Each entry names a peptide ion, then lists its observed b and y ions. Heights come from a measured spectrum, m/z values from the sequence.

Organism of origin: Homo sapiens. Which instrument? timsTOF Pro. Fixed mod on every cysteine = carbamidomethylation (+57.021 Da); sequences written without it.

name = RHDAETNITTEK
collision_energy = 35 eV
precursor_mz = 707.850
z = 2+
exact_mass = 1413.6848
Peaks
276.155; 43 y2
294.167; 60 b2
377.203; 81 y3
409.194; 100 b3
478.251; 61 y4
480.231; 44 b4
591.335; 11 y5
609.274; 88 b5
710.322; 44 b6
806.425; 25 y7
824.365; 47 b7
935.468; 29 y8
937.449; 58 b8
1006.505; 48 y9
1038.496; 66 b9
1139.544; 11 b10
1268.587; 25 b11

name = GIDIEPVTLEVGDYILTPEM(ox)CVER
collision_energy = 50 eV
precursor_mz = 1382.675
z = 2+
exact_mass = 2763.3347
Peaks
286.140; 100 b3
304.162; 79 y2
403.230; 72 y3
528.266; 49 b5
724.388; 33 b7
825.435; 14 b8
936.391; 48 y7
938.519; 74 b9
1037.439; 79 y8
1067.562; 83 b10
1150.523; 35 y9
1166.630; 33 b11
1426.671; 75 y11

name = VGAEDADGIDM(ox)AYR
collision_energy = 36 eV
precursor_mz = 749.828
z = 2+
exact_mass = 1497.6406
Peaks
228.134; 24 b3
338.182; 18 y2
357.177; 26 b4
409.219; 10 y3
472.204; 40 b5
543.241; 9 b6
556.255; 18 y4
658.268; 44 b7
671.282; 100 y5
715.289; 31 b8
784.366; 9 y6
828.373; 10 b9
841.387; 66 y7
943.400; 21 b10
956.414; 27 y8
1027.451; 26 y9
1142.478; 32 y10
1271.521; 11 y11
1324.536; 24 b13
1399.579; 6 y13

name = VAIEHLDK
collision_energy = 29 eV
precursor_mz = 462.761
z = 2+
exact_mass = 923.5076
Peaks
262.140; 37 y2
375.224; 28 y3
413.239; 15 b4
512.283; 100 y4
550.298; 19 b5
641.325; 79 y5
754.409; 79 y6
778.409; 9 b7
825.446; 73 y7

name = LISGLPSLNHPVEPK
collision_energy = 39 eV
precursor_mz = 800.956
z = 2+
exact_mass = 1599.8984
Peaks
244.166; 67 y2
314.207; 24 b3
371.229; 90 b4
373.208; 16 y3
472.277; 21 y4
484.313; 100 b5
569.329; 67 y5
668.398; 36 b7
706.388; 73 y6
781.482; 29 b8
820.431; 22 y7
933.515; 10 y8
1020.547; 20 y9
1032.584; 16 b10
1117.600; 75 y10
1228.705; 7 b12
1230.684; 22 y11
1287.706; 20 y12
1357.747; 16 b13
1374.738; 11 y13

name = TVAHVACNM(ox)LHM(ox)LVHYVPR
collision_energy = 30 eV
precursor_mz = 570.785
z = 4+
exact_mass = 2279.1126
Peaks
272.160; 41 b3
272.172; 80 y2
290.166; 24 b6^2
336.185; 60 y5^2
371.240; 42 y3
409.219; 46 b4
508.288; 82 b5
515.779; 47 y8^2
534.303; 100 y4
579.325; 25 b6
584.308; 53 y9^2
625.792; 25 b11^2
671.362; 76 y5
739.356; 54 b7
755.852; 24 b13^2
770.431; 50 y6
853.398; 48 b8
873.915; 10 b15^2
883.515; 25 y7
936.458; 25 y15^2

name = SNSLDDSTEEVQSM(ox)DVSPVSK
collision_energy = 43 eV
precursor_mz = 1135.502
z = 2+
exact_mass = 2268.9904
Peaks
289.114; 84 b3
402.198; 56 b4
430.266; 61 y4
517.298; 41 y5
616.366; 63 y6
632.252; 69 b6
731.393; 89 y7
820.332; 32 b8
949.375; 73 b9
965.461; 65 y9
1078.417; 100 b10
1093.519; 71 y10
1177.485; 63 b11
1321.630; 20 y12

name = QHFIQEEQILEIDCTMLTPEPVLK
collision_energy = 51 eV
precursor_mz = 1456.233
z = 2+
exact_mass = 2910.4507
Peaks
260.197; 100 y2
456.318; 91 y4
526.277; 55 b4
585.361; 64 y5
682.413; 52 y6
783.461; 47 y7

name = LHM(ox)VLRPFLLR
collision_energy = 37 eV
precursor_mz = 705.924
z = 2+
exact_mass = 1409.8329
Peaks
251.150; 94 b2
398.186; 48 b3
401.287; 95 y3
497.254; 94 b4
548.355; 67 y4
610.338; 76 b5
645.408; 84 y5
766.439; 100 b6
863.492; 17 b7
1013.662; 68 y8
1123.645; 79 b9
1236.729; 65 b10

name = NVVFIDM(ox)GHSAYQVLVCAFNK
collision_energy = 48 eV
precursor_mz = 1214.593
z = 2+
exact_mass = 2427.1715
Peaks
214.119; 100 b2
261.156; 80 y2
408.224; 10 y3
460.255; 47 b4
479.261; 38 y4
573.340; 37 b5
639.292; 38 y5
835.402; 21 b7
851.444; 41 y7
950.513; 27 y8
1078.571; 42 y9
1187.551; 34 b11
1241.635; 43 y10

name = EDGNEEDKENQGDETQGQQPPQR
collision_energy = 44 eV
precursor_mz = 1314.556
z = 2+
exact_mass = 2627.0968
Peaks
497.283; 83 y4
625.342; 100 y5
789.253; 57 b7
1160.434; 21 b10
1460.541; 77 b13

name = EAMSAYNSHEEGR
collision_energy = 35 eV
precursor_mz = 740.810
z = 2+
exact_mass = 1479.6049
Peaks
361.183; 100 y3
490.197; 17 b5
490.226; 92 y4
828.359; 20 y7
991.423; 68 y8
1062.460; 19 y9
1120.436; 86 b10
1149.492; 34 y10

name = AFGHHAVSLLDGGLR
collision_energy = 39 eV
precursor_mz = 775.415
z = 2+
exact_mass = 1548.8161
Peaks
288.203; 42 y2
402.246; 100 y4
413.193; 53 b4
517.273; 56 y5
550.252; 91 b5
621.289; 39 b6
630.357; 39 y6
720.358; 86 b7
743.441; 43 y7
807.390; 30 b8
830.473; 44 y8
920.474; 32 b9
929.541; 40 y9
1000.579; 86 y10
1033.558; 29 b10
1137.637; 74 y11
1148.585; 41 b11
1375.712; 22 b14